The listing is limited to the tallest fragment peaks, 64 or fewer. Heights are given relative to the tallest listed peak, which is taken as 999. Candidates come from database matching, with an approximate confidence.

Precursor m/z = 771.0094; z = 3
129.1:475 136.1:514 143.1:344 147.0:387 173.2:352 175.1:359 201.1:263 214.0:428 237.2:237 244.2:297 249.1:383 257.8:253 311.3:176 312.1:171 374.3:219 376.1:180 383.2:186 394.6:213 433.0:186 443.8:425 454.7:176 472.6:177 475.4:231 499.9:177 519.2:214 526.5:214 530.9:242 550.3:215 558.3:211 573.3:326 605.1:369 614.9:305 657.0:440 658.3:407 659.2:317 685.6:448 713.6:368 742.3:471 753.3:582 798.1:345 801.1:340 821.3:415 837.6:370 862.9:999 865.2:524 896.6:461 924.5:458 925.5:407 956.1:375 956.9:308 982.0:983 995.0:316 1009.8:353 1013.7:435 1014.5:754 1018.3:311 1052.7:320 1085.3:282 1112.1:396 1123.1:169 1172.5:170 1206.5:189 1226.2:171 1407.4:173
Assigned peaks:
175.1,y1 +R
173.2,y3^2 +GL
1206.5,y11
798.1,y14^2 +QME
1013.7,y18^2
1085.3,y20^2 +AA
143.1,b2 +AA
214.0,b3 +A
Possible sequences: {"AAAADGMEQMEM[Oxidation]DESRGGIGLR": "possible", "AAAADGMEQM[Oxidation]EMDESRGGIGLR": "possible", "AAAADGM[Oxidation]EQMEMDESRGGIGLR": "unlikely"}
The peaks do not settle the modification site.
Protein: 26S proteasome regulatory subunit 8 (psmc5.L, Q6GQB7)
Protein positions: 9-30
Measured neutral mass: 2310.006 Da

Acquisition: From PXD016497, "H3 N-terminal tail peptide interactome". The sample under study is from Xenopus laevis. The sample: material: egg extract; extract: biotinylated H3.3 N-terminal tail peptide pull-down, streptavidin beads. The enzyme used for digestion was trypsin. Data were collected with HCD fragmentation on Orbitrap Fusion. Expect fragment mass errors of up to 0.5 m/z.